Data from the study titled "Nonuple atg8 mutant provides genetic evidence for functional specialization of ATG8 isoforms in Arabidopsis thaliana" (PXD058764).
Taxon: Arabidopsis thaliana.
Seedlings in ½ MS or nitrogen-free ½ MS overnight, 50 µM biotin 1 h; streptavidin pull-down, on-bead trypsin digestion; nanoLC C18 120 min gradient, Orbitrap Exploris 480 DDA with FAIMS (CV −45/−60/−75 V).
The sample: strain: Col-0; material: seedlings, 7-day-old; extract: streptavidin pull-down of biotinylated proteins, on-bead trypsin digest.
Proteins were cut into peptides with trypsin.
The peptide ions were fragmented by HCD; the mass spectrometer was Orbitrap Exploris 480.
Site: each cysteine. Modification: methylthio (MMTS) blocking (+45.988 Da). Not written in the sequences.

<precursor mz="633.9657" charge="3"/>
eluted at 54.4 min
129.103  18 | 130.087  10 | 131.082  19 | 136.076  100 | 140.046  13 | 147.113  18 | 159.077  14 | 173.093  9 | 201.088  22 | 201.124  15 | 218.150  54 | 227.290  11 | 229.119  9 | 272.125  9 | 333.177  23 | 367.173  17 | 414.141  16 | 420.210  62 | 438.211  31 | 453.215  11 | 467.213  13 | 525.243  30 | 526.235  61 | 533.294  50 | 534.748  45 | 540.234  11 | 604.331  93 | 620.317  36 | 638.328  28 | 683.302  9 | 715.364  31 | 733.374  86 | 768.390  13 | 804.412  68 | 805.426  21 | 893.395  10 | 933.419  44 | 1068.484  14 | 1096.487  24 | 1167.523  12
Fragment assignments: [(147.113, "y1"), (218.150, "y2"), (333.177, "y3"), (420.210, "y4"), (533.294, "y5"), (604.331, "y6"), (733.374, "y7"), (159.077, "b2"), (367.173, "b4"), (438.211, "b5"), (525.243, "b6"), (638.328, "b7"), (1167.523, "b11"), (129.103, "y1-H2O"), (130.087, "y1-NH3"), (201.124, "y2-NH3"), (715.364, "y7-H2O"), (620.317, "b7-H2O"), (131.082, "a2"), (173.093, "int. EA-CO"), (201.088, "int. EA"), (136.076, "Y immonium")]
Rank 1: SAAHASLNHYDEALSDAK (prob. 99%)
Modifications: none
Calculated mass: 1898.8759 Da
Bonds covered: 12 of 17
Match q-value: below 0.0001
Neutral mass: 1898.875 Da
Residues whose order the peaks leave open: S1-A2, A3-H4, N8-D11